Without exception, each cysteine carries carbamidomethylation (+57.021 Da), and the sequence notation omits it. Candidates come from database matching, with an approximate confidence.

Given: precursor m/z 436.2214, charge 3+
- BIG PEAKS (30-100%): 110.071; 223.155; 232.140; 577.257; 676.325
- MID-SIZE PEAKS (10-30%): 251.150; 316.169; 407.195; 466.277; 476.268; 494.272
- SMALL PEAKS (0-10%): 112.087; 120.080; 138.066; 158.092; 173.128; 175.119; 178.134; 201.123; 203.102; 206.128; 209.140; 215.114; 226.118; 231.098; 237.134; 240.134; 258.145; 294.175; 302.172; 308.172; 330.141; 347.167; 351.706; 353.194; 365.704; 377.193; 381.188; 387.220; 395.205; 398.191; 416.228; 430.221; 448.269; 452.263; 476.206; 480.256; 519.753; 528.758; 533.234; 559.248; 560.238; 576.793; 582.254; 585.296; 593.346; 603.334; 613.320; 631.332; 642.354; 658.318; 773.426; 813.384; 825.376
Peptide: HIGSVHVTEDGR
Probability: 99%
PTMs: none
Calculated monoisotopic mass: 1305.6426 Da
Cleavages seen: 11 of 11
Stretches of unproven order: none
Peak identities:
Imm-H 110.071
Imm-R-NH3 112.087
y1-NH3 158.092
int. VT-CO 173.128
y1 175.119
int. VT 201.123
int. TE-CO 203.102
int. VH-CO 209.140
y2-NH3 215.114
a2 223.155
int. TE 231.098
y2 232.140
int. VH 237.134
int. IGS-H2O 240.134
b2 251.150
int. IGS 258.145
b3 308.172
b6^2 316.169
y3-NH3 330.141
y3 347.167
b7^2 365.704
b4-H2O 377.193
int. GSVH 381.188
b4 395.205
y7-H2O^2 398.191
y7^2 407.195
b8^2 416.228
precursor-H2O^3 430.221
a5 466.277
y4 476.206
b5 494.272
y10-H2O^2 519.753
y10^2 528.758
y5-H2O 559.248
y5 577.257
y11^2 585.296
a6 603.334
b6-H2O 613.320
b6 631.332
y6-H2O 658.318
y6 676.325
y7 813.384

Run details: Experimental condition: run type: standard. Fragmented using HCD. The sample consists of synthetic peptides.